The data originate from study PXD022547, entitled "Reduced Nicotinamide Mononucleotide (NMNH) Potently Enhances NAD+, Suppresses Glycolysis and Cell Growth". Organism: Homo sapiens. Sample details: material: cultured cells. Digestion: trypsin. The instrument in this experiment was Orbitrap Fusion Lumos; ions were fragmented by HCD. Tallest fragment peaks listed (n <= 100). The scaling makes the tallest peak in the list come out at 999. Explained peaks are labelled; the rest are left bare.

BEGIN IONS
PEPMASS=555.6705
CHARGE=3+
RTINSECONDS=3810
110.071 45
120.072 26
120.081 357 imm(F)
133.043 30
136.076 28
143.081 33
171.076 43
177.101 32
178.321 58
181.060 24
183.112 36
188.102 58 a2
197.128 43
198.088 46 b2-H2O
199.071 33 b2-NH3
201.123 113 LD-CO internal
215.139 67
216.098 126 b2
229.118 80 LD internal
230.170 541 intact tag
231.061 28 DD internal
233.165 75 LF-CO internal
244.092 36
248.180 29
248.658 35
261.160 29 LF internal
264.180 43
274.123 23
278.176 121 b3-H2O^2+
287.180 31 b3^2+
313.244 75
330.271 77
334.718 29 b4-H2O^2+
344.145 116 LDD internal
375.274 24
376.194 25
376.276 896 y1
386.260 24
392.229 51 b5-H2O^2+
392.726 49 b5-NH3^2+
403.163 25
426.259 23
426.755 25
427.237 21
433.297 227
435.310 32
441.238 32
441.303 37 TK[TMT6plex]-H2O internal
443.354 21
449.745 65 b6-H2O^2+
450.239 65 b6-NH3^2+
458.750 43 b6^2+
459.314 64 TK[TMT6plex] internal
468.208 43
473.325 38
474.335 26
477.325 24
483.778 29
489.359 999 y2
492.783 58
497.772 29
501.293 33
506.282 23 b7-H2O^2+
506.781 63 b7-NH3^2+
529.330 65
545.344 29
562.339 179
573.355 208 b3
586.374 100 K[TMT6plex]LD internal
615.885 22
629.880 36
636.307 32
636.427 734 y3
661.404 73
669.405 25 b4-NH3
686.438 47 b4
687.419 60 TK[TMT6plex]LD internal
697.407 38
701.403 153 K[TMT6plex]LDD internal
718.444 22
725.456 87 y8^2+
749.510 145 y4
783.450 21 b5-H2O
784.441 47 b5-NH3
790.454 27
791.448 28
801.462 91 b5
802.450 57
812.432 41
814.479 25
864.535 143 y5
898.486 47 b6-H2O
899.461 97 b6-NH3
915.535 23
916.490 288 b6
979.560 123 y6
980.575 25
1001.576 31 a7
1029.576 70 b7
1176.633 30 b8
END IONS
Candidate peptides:
1) NTK[TMT6plex]LDDLFLK[TMT6plex] (99%)
Molecular formula: C71[13C]8H131N15[15N]2O21
Theoretical neutral mass: 1663.9915 Da
Precursor error: -1.1 ppm
Matched intensity: 75%
Protein: Leucine-rich PPR motif-containing protein, mitochondrial (LRPPRC, P42704)
Stretches of unproven order: N1-T2